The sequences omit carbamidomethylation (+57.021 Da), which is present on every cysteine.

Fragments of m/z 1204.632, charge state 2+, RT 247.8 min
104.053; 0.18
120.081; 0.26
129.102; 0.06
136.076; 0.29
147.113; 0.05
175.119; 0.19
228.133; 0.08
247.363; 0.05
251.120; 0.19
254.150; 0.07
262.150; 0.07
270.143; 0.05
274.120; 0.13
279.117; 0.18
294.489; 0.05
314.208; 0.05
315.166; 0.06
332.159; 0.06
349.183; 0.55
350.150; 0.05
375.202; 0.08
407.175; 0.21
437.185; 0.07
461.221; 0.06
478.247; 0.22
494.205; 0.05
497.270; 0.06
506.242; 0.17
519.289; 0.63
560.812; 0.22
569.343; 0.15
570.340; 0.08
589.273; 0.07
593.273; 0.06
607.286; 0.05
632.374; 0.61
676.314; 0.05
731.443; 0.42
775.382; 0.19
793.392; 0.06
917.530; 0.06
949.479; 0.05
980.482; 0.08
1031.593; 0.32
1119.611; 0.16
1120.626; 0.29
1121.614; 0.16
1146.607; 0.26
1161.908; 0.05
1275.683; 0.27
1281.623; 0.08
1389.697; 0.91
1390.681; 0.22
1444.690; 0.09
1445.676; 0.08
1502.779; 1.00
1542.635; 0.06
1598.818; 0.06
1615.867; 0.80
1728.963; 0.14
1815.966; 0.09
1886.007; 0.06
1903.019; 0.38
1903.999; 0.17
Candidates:
- MFAGVSSIILNEDNSVVLGISSR	firm
Modified residues: none | Share of listed intensity explained: 72% | Cleavages seen: 18 of 22 | Stretches of unproven order: M1-F2, N11-E12, S15-V16, G19-I20
Fragment annotation: 104.05: immonium M; 120.08: immonium F; 175.12: y1; 228.13: int(LN); 251.12: a2; 262.15: y2; 279.12: b2; 314.21: int(SII); 315.17: int(AGVS); 332.16: y3-17; 349.18: y3; 350.15: b3; 375.20: int(FAGV); 407.18: b4; 478.25: a5; 506.24: b5; 519.29: y5; 593.27: b6; 632.37: y6; 731.44: y7; 775.38: b8-18; 793.39: b8; 917.53: y9; 1031.59: y10; 1146.61: y11; 1389.70: y13; 1502.78: y14; 1598.82: y15-17; 1615.87: y15; 1728.96: y16; 1815.97: y17; 1886.01: y18-17; 1903.02: y18

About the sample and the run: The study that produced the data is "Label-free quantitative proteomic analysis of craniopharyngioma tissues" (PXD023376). Organism of origin: Homo sapiens. The sample: material: tumor tissue; clinical group: adamantinomatous craniopharyngioma. Proteins were subjected to digestion with trypsin. Mass spectrometer: Q Exactive Plus. Fragmentation method: HCD.